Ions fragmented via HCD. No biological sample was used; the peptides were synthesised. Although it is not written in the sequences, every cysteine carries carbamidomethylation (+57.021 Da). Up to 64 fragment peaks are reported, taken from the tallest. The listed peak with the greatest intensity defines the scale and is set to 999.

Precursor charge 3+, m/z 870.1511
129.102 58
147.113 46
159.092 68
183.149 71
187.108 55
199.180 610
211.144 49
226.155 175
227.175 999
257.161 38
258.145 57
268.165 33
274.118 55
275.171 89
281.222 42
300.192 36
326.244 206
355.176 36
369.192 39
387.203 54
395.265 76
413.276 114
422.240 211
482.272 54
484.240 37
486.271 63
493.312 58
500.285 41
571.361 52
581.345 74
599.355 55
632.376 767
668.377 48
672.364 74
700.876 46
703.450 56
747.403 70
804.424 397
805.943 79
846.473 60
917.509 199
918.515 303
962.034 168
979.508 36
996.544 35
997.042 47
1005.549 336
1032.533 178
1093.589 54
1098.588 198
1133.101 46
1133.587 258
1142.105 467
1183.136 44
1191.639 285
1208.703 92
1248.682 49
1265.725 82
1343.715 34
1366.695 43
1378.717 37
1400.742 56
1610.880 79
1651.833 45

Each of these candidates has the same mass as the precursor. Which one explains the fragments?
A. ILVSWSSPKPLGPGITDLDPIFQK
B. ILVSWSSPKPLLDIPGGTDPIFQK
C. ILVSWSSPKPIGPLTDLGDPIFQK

C, peptide ILVSWSSPKPIGPLTDLGDPIFQK. Match counts for b and y ions: 24 for A, 21 for B and 29 for C.

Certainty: near certain, 99%
Matched peaks: y1 (147.113), y2 (275.171), y3 (422.240), y4^2+ (268.165), y5 (632.376), y6 (747.403), y7 (804.424), y8 (917.509), y9 (1032.533), y10 (1133.587), y12 (1343.715), y12^2+ (672.364), y13 (1400.742), y13^2+ (700.876), y15 (1610.880), y15^2+ (805.943), y17^2+ (918.515), y18^2+ (962.034), y19^2+ (1005.549), y20^2+ (1098.588), y21^2+ (1142.105), y22^2+ (1191.639), b2 (227.175), b3 (326.244), b4 (413.276), b5 (599.355), b11 (1208.703), b12 (1265.725), b16^2+ (846.473), y1-H2O (129.102), y2-H2O (257.161), y2-NH3 (258.145), y19-H2O^2+ (996.544), y19-NH3^2+ (997.042), y21-H2O^2+ (1133.101), b4-H2O (395.265), b5-H2O (581.345), b6-H2O (668.377), a2 (199.180), a5 (571.361), int. PI-CO (183.149), int. VS (187.108), int. PI (211.144), int. PK (226.155), int. SW (274.118), int. LVS (300.192), int. LVSW (486.271), int. PKPIG (493.312), immonium W (159.092)